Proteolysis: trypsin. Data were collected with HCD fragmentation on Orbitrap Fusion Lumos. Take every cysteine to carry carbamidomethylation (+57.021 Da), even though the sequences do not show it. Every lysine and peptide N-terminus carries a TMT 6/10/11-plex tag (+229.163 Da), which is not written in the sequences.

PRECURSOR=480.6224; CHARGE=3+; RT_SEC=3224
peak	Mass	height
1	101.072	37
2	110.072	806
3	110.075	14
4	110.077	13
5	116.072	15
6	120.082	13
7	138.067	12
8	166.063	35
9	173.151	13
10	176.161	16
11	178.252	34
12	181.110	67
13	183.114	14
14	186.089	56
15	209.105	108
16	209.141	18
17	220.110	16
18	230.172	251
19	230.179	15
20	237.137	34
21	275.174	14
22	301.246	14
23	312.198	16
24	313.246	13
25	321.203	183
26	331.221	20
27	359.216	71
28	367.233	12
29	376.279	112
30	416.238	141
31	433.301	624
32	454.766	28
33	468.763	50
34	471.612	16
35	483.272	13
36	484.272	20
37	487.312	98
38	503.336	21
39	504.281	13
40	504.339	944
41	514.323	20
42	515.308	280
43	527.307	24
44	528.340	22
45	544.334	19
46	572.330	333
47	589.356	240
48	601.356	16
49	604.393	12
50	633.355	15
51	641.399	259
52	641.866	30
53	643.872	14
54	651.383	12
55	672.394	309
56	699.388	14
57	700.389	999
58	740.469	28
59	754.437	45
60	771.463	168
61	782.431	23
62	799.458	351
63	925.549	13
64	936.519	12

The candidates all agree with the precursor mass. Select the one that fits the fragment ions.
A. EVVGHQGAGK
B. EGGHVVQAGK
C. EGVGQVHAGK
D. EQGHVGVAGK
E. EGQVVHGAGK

EGVGQVHAGK, listed as C. b and y ions with a match: 7 for A, 8 for B, 16 for C, 7 for D and 8 for E.

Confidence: 99%
Annotated peaks:
* 101.072 = Q immonium
* 110.072 = H immonium
* 181.110 = HA-CO internal
* 186.089 = GQ internal
* 209.105 = HA internal
* 209.141 = VH-CO internal
* 230.172 = intact tag
* 237.137 = VH internal
* 321.203 = y4 2+
* 331.221 = a1
* 359.216 = b1
* 376.279 = y1
* 416.238 = b2
* 433.301 = y2
* 454.766 = y7-NH3 2+
* 468.763 = b7 2+
* 487.312 = a3
* 504.281 = b8 2+
* 504.339 = y3
* 515.308 = b3
* 544.334 = a4
* 572.330 = b4
* 641.399 = y4
* 672.394 = a5
* 700.389 = b5
* 740.469 = y5
* 771.463 = a6
* 782.431 = b6-NH3
* 799.458 = b6
* 925.549 = y7
* 936.519 = b7